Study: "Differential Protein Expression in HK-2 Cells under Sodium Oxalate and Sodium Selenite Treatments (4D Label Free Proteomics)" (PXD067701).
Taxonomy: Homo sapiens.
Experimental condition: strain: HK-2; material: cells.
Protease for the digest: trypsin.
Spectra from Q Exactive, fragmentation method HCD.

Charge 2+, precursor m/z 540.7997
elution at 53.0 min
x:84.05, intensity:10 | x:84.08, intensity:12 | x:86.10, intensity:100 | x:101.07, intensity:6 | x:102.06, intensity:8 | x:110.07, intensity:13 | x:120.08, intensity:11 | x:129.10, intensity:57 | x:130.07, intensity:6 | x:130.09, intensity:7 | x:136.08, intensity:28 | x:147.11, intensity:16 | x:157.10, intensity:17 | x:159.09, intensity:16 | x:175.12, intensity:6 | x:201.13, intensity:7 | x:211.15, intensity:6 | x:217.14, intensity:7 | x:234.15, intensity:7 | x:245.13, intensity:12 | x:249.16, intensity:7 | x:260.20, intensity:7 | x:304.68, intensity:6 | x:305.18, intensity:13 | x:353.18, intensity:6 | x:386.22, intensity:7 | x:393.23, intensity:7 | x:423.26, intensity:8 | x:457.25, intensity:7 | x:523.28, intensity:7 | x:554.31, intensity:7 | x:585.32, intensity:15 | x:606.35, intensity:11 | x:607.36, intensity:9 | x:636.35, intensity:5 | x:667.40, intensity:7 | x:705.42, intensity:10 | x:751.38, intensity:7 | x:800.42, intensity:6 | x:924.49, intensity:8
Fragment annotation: y1 +K at 147.11, y2 +I at 260.20, y3 +Y at 423.26, y4 +M at 554.31, y5 +L at 667.40, y7 +EQ at 924.49, b2 +GV at 157.10, y1-NH3 at 130.09, a2 at 129.10, immonium E-H2O at 84.05, immonium K-NH3 at 84.08, immonium L/I at 86.10, immonium Q at 101.07, immonium E at 102.06, immonium Y at 136.08
Sequence: GVEQLMYIK [99%]
Mods: none
Chemical formula: C49H81N11O14S
Calculated monoisotopic mass: 1079.5685 Da
Matched intensity: 58%
Cleavages seen: 6 of 8
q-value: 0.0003
Protein: Protein FAM50A (FAM50A, Q14320)
Location: 245-253
Cleavage: one end was not made by the enzyme
Order not fixed by the main ion series: G1-V2, E3-Q4